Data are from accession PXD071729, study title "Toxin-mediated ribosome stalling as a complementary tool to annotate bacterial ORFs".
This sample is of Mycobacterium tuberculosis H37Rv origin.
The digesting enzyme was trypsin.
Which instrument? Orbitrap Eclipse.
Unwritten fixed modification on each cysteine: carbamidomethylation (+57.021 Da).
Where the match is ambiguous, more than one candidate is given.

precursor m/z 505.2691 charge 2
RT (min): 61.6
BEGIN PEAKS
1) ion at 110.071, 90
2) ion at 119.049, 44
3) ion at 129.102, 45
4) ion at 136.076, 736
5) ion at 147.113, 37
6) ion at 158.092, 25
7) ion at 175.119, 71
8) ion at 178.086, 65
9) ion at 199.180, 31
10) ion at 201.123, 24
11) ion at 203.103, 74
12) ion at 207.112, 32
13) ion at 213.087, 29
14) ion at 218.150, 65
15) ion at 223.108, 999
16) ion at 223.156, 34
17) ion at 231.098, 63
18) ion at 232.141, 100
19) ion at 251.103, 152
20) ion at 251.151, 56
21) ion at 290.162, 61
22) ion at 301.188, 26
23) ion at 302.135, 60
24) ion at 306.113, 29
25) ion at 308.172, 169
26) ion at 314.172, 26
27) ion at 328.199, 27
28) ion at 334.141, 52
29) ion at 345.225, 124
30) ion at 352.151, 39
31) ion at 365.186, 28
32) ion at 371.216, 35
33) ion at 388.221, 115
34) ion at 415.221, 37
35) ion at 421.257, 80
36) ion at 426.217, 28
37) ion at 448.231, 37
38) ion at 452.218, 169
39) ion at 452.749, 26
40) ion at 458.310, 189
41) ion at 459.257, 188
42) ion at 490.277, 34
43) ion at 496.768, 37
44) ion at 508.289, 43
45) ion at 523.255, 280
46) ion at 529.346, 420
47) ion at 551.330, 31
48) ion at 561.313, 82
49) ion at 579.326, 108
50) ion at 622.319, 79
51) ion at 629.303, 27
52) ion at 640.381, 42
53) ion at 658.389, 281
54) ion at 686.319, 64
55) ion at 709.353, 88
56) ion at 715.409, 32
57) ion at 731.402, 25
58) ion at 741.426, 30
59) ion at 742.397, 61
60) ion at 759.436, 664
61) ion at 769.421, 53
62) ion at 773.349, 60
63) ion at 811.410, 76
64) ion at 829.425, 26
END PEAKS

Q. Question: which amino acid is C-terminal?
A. Arginine, R.

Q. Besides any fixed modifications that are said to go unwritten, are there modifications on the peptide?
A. No, there is none to report.

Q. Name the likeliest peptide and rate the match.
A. {"SYTEALIGR": "99%"}

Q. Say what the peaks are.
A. 175.119: y1+, 232.141: y2+, 345.225: y3+, 458.310: y4+, 529.346: y5+, 658.389: y6+, 759.436: y7+, 251.103: b2+, 352.151: b3+, 158.092: y1-NH3+, 328.199: y3-NH3+, 640.381: y6-H2O+, 741.426: y7-H2O+, 371.216: y7-H2O++, 452.749: y8-H2O++, 334.141: b3-H2O+, 223.108: a2+, 203.103: internal-TE-CO, 213.087: internal-TE-H2O, 231.098: internal-TE, 302.135: internal-TEA, 314.172: internal-EAL, 415.221: internal-TEAL, 136.076: immonium Y
Likely co-fragmented peptide: GIHISAYSYASM[+15.9949]AK/3 at m/z 505.58, with 147.113: y1+, 218.150: y2+, 308.172: b3+, 365.186: y3+, 421.257: b4+, 452.218: y4+, 508.289: b5+, 523.255: y5+, 579.326: b6+, 686.319: y6+, 773.349: y7+, 829.425: b8+